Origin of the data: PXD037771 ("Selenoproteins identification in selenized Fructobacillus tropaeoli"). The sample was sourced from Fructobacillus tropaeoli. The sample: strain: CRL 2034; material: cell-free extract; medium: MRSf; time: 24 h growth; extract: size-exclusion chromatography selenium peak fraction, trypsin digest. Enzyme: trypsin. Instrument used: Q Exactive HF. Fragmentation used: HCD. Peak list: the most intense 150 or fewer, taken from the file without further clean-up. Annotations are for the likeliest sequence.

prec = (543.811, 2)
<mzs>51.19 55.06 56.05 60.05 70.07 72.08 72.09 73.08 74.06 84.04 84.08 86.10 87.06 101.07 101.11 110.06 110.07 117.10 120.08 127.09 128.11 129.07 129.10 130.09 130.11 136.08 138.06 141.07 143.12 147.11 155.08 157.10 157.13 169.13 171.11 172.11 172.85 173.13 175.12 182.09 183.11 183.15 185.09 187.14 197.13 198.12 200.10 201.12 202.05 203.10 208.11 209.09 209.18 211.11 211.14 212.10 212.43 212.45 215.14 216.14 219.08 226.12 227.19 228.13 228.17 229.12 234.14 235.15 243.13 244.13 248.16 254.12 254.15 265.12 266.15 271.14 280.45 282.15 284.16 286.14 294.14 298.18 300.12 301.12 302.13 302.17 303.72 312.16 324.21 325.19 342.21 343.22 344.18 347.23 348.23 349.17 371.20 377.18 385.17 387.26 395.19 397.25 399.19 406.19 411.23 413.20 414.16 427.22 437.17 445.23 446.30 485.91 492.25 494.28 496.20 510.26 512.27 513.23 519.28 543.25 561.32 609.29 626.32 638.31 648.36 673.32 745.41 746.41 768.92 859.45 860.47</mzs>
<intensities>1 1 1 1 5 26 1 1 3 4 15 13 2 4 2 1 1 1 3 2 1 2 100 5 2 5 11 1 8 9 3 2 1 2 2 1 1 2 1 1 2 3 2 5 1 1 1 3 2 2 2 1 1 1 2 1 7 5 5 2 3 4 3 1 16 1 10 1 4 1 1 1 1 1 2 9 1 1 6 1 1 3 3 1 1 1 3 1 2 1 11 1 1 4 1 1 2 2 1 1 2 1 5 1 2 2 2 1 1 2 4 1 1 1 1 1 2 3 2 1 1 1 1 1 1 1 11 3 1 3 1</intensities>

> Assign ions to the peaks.
60.05  immonium S
70.07  immonium P
72.08  immonium V
73.08  immonium V iso1
84.08  immonium K-NH3
86.10  immonium L/I
87.06  immonium N
101.11  immonium K
129.10  y(1)-H2O
130.09  y(1)-NH3
130.11  y(1)-H2O iso1
147.11  y(1)
211.14  b(2)-NH3
216.14  y(2)-H2O
228.17  b(2)
234.14  y(2)
235.15  y(2) iso1
300.12  internal PSD
301.12  internal PSD iso1
302.13  internal SDV
324.21  b(3)-H2O
325.19  b(3)-NH3
342.21  b(3)
343.22  b(3) iso1
347.23  y(3)
348.23  y(3) iso1
399.19  internal PSDV
414.16  internal NPSD
446.30  y(4)
494.28  y(9)^2
512.27  internal PSDVL
561.32  y(5)
648.36  y(6)
745.41  y(7)
746.41  y(7) iso1
859.45  y(8)

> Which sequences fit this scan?
VKNPSDVLSK (0.99)